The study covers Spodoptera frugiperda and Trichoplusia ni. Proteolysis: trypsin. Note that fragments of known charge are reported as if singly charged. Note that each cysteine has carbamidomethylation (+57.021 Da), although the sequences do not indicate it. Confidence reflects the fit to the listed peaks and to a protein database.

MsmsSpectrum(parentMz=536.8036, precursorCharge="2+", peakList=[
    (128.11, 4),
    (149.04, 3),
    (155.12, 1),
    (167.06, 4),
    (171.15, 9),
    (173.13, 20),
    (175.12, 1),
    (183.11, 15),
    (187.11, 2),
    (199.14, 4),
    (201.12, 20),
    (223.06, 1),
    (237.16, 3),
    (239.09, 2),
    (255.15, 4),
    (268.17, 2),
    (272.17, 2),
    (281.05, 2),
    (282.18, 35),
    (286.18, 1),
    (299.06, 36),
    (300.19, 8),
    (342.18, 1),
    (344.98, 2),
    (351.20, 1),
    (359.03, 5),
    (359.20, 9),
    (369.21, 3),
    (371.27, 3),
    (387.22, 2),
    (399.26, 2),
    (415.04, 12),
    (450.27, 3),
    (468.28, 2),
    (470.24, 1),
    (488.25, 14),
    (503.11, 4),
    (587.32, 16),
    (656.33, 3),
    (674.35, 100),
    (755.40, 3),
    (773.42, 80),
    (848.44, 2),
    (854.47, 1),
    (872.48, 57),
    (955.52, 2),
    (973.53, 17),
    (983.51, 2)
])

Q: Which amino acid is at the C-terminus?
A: R, arginine.

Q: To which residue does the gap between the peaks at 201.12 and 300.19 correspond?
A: Delta = 99.07; match: valine (V) (residue mass 99.07).

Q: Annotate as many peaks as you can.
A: 175.12 is y1 +R | 272.17 is y2 +P | 359.20 is y3 +S | 488.25 is y4 +E | 587.32 is y5 +V | 674.35 is y6 +S | 773.42 is y7 +V | 872.48 is y8 +V | 973.53 is y9 +T | 201.12 is b2 +VT | 300.19 is b3 +V | 399.26 is b4 +V | 255.15 is y2-NH3 | 342.18 is y3-NH3 | 470.24 is y4-H2O | 656.33 is y6-H2O | 755.40 is y7-H2O | 854.47 is y8-H2O | 955.52 is y9-H2O | 183.11 is b2-H2O | 282.18 is b3-H2O | 468.28 is b5-H2O | 173.13 is a2 | 371.27 is a4 | 171.15 is int. VV-CO | 187.11 is int. VS | 199.14 is int. VV | 268.17 is int. VVS-H2O | 286.18 is int. VVS

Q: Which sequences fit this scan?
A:
  VTVVSVESPR: 0.99